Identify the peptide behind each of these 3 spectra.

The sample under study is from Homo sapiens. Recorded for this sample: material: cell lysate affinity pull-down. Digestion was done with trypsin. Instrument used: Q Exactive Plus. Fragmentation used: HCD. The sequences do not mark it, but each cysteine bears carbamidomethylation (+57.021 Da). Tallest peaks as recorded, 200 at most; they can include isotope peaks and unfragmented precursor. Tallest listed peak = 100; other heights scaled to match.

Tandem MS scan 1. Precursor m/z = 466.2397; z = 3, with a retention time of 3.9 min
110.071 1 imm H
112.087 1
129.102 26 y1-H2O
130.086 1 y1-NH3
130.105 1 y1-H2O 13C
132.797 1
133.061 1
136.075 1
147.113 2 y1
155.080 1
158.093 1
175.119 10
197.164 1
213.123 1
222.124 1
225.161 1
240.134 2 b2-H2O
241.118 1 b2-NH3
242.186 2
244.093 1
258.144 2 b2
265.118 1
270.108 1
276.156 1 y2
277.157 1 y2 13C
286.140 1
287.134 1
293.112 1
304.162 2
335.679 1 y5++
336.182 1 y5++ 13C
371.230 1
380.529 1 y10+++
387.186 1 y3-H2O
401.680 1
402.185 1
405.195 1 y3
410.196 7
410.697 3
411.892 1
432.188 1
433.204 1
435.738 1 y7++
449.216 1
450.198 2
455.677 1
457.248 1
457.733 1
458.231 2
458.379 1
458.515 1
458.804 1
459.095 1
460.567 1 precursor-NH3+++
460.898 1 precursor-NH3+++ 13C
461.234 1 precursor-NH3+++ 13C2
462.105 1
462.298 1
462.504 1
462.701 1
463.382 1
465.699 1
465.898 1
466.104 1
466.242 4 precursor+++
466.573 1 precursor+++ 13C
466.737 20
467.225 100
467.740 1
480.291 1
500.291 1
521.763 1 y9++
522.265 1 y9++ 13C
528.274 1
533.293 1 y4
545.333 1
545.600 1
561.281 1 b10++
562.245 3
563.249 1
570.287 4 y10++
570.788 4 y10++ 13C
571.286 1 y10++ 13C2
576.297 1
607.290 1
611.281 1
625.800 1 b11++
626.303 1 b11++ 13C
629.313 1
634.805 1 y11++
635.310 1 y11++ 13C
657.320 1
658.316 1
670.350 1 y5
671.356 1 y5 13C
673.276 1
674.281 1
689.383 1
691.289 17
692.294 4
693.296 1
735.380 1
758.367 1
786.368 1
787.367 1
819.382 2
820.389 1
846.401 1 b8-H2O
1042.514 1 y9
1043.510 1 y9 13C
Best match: KEPGDTVHKEEK - firm, 99%
Intensity explained: 24%
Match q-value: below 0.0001
Organism: Homo sapiens

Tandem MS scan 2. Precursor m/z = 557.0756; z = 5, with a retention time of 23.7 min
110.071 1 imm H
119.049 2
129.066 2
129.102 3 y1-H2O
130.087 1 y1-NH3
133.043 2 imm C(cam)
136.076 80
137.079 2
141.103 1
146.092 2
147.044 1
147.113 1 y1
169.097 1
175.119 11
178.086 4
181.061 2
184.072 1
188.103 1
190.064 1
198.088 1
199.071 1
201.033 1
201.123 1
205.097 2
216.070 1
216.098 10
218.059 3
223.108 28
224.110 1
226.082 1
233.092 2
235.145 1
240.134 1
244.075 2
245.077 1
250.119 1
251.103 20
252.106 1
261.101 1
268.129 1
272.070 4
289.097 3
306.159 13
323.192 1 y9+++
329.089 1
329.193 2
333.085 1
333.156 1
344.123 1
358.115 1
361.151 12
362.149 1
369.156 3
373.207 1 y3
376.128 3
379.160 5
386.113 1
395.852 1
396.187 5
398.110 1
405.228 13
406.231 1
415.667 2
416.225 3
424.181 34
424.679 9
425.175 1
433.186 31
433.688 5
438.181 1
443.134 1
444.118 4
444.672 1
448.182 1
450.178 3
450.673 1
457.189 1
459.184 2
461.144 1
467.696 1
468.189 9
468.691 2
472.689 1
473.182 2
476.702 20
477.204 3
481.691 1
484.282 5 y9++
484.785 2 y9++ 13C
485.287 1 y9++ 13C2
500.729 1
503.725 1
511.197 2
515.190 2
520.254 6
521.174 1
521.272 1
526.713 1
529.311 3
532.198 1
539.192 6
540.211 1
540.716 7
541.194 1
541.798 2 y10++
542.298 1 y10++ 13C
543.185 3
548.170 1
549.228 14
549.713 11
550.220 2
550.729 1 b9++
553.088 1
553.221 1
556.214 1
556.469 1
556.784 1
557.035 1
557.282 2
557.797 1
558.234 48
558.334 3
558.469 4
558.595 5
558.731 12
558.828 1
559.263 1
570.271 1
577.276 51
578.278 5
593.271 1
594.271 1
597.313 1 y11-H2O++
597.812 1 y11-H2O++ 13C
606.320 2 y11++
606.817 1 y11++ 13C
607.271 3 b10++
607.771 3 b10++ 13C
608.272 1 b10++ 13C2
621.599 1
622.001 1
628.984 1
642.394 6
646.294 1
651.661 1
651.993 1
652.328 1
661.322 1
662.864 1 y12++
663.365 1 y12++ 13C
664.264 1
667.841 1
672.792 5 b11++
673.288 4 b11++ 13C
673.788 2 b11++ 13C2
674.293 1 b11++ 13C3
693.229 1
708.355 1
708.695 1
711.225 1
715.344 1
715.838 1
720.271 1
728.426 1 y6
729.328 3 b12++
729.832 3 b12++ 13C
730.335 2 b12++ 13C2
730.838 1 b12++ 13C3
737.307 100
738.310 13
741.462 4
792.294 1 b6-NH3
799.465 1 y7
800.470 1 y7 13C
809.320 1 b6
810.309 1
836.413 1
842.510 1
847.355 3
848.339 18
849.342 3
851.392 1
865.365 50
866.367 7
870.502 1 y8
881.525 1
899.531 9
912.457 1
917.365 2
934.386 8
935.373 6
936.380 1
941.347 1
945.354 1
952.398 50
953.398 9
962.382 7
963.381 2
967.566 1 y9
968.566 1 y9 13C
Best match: KDHMCHPHGIMIIEDPAALNKPEK - good, 90%
Intensity explained: 6%
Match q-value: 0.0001
Organism: Homo sapiens

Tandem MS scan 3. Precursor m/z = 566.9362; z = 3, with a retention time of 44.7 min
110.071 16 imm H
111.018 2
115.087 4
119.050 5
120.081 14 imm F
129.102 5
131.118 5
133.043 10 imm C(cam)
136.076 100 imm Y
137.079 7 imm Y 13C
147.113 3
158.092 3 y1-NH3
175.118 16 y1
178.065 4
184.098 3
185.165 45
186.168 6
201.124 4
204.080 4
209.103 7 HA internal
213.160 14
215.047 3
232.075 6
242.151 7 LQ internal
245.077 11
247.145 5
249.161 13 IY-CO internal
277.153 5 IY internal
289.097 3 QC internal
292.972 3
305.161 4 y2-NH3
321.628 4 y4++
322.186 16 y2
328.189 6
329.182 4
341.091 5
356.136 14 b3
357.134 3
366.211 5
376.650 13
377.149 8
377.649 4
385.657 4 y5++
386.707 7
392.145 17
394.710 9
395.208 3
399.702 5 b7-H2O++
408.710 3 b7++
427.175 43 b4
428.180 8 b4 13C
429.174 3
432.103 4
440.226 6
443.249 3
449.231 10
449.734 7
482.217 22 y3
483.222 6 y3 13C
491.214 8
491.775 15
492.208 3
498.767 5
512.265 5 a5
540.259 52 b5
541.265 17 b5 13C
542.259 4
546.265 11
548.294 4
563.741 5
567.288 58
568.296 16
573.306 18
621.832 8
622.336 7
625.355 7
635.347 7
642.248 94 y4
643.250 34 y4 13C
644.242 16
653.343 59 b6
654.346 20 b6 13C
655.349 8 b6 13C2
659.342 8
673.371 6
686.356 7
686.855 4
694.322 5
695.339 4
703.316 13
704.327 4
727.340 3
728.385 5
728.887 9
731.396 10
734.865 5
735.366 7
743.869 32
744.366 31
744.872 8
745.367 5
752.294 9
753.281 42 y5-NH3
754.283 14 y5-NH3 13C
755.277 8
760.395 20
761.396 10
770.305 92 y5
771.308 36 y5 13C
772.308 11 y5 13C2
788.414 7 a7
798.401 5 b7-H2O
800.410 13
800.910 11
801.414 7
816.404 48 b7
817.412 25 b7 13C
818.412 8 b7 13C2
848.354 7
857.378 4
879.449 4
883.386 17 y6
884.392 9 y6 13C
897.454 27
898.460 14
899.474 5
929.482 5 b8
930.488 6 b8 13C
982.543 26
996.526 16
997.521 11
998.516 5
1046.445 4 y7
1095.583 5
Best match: SMHAIIYLQCCFR - firm, 99%
Intensity explained: 54%
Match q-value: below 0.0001
Organism: Homo sapiens